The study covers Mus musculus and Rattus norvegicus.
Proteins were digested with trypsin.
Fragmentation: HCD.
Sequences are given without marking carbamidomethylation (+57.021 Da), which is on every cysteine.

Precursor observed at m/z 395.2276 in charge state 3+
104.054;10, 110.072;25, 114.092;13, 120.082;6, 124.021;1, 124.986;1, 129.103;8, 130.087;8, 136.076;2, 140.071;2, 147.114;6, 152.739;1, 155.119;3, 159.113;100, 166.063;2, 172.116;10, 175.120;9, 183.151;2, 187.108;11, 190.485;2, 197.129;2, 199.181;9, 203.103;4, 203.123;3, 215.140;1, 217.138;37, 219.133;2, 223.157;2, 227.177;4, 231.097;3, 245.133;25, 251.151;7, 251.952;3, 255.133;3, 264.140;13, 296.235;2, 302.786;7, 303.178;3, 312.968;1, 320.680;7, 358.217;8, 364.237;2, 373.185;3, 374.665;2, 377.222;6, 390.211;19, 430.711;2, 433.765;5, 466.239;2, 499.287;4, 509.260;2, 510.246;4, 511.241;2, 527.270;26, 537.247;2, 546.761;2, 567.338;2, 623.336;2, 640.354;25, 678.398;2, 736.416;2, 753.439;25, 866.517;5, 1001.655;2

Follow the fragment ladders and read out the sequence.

With m/z 395.2276 and charge 3+, the precursor has a neutral mass of 1182.661 Da.

Take water plus a proton (19.018) as the start and read the y series from the C-terminus:
y1 175.120: +156.102 = R
y2 303.178: +128.058 = Q
y3 390.211: +87.033 = S
y4 527.270: +137.059 = H
y5 640.354: +113.084 = L/I
y6 753.439: +113.085 = L/I
y7 866.517: +113.078 = L/I
Subtract the last y ion from the whole peptide (MH+): 317.15 = a gap, left open

Partial sequence: <317.15>LLLHSQR. Read L as L or I.

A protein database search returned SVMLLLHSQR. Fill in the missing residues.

317.15 Da is SVM, whose residues add up to 317.141.
Total: 1182.654 Da calculated, 1182.661 Da from the precursor.

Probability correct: 99%
Annotated peaks: 159.113 (a2); 217.138 (ML-CO internal); 527.270 (y4); 245.133 (ML internal); 640.354 (y5); 110.072 (imm. H); 753.439 (y6); 390.211 (y3); 264.140 (y4²⁺); 187.108 (b2); 104.054 (imm. M); 175.120 (y1); 199.181 (LL-CO internal); 358.217 (MLL internal); 320.680 (y5²⁺); 251.151 (LH internal); 377.222 (y6²⁺); 433.765 (y7²⁺); 866.517 (y7); 227.177 (LL internal); 510.246 (y4-NH3); 499.287 (y8²⁺); 373.185 (y3-NH3); 303.178 (y2); 255.133 (y4-H2O²⁺); 223.157 (LH-CO internal); 736.416 (y6-NH3); 364.237 (LLH internal); 509.260 (y4-H2O); 466.239 (LHSQ internal)